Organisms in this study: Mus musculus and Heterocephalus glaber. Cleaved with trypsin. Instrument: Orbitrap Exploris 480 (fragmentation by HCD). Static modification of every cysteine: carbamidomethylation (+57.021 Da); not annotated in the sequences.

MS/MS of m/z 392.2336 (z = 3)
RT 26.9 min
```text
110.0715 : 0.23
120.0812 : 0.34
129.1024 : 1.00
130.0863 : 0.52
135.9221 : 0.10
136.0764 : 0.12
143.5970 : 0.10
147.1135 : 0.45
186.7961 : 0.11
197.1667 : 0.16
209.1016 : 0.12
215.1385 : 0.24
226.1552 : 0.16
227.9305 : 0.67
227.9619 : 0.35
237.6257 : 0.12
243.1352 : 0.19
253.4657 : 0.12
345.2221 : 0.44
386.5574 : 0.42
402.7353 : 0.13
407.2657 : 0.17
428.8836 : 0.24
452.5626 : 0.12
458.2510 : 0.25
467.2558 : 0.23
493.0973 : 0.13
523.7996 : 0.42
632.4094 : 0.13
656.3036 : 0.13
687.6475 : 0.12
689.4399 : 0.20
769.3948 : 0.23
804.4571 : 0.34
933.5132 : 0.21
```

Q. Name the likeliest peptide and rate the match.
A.
#1 KLEDGPKFLK: almost certain, 99%

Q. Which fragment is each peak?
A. 129.1024 [y1-H2O] | 130.0863 [y1-NH3] | 147.1135 [y1] | 345.2221 [y6^2+] | 523.7996 [y9^2+] | 386.5574 [prec-NH3^3+] | 804.4571 [y7] | 120.0812 [imm. F] | 458.2510 [b8^2+] | 215.1385 [int(LE-CO)] | 467.2558 [y8^2+] | 933.5132 [y8] | 689.4399 [y6] | 243.1352 [int(LE)] | 407.2657 [y3] | 226.1552 [int(PK)] | 632.4094 [y5] | 402.7353 [y7^2+]